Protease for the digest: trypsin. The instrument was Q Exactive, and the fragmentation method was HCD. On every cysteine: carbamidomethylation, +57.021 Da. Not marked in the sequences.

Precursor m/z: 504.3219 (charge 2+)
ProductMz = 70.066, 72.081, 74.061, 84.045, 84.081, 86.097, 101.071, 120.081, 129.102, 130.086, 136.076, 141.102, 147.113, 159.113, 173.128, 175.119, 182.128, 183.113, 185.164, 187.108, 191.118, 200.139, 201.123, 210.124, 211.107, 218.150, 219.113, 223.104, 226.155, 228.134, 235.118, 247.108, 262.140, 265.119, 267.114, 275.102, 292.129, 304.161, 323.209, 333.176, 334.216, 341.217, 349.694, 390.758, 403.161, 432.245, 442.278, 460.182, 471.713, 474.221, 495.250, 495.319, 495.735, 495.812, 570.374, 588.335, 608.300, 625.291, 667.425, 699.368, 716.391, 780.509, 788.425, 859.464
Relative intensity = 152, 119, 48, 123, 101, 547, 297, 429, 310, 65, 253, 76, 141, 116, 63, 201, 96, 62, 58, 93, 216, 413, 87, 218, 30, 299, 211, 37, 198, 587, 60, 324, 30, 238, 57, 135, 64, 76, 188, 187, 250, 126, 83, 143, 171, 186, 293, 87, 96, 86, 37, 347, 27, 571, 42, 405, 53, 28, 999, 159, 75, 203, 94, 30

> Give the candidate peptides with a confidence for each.
1. QVIPKPVAR (prob. 0.99)

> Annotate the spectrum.
y(1) +R 175.119; y(4) +PVA 442.278; y(5) +K 570.374; y(6) +P 667.425; y(6)^2 334.216; y(7) +I 780.509; y(7)^2 390.758; b(2) +QV 228.134; b(3) +I 341.217; b(2)-H2O 210.124; b(2)-NH3 211.107; b(3)-H2O 323.209; a(1) 101.071; a(2) 200.139; prec-H2O^2 495.319; prec-NH3^2 495.812; int PK 226.155; P immonium 70.066; V immonium 72.081; Q-NH3 immonium 84.045; K-NH3 immonium 84.081; L/I immonium 86.097

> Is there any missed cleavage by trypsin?
No site was missed.